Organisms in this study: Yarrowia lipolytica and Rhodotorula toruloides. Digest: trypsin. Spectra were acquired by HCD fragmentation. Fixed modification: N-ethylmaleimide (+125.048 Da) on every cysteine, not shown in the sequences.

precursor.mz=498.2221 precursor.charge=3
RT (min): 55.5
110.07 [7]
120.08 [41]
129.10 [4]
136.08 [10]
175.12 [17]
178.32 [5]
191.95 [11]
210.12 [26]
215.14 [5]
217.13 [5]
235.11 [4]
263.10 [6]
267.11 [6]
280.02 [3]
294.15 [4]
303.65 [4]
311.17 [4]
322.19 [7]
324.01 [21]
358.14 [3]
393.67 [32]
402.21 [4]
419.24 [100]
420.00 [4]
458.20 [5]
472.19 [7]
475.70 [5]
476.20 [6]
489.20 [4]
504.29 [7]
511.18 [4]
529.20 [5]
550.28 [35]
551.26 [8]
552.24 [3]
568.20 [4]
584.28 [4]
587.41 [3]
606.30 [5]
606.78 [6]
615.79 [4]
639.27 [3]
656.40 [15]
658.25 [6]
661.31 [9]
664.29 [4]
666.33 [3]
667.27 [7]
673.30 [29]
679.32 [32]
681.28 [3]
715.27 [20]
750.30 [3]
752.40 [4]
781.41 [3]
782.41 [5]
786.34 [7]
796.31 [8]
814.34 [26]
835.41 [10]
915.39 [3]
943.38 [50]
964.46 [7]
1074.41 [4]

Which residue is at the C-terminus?
Arginine, written R.

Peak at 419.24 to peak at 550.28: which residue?
Between the peaks lies a gap of 131.04, matching methionine (M), for which the residue mass is 131.04.

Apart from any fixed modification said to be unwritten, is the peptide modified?
None to report.

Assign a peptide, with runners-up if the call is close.
1. FDEHEGVEMPFR (confident, 99%)

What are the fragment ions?
110.07: imm(H) | 120.08: imm(F) | 175.12: y_1 | 210.12: y_3²⁺ | 235.11: a_2 | 263.10: b_2 | 267.11: int. EH | 322.19: y_2 | 358.14: b_6²⁺ | 402.21: y_3-NH3 | 419.24: y_3 | 472.19: b_8²⁺ | 529.20: b_4 | 550.28: y_4 | 551.26: y_9²⁺ | 606.78: y_10-H2O²⁺ | 615.79: y_10²⁺ | 658.25: b_5 | 661.31: y_5-H2O | 664.29: y_11-H2O²⁺ | 673.30: y_11²⁺ | 679.32: y_5 | 715.27: b_6 | 786.34: a_7 | 814.34: b_7 | 835.41: y_7 | 943.38: b_8 | 964.46: y_8 | 1074.41: b_9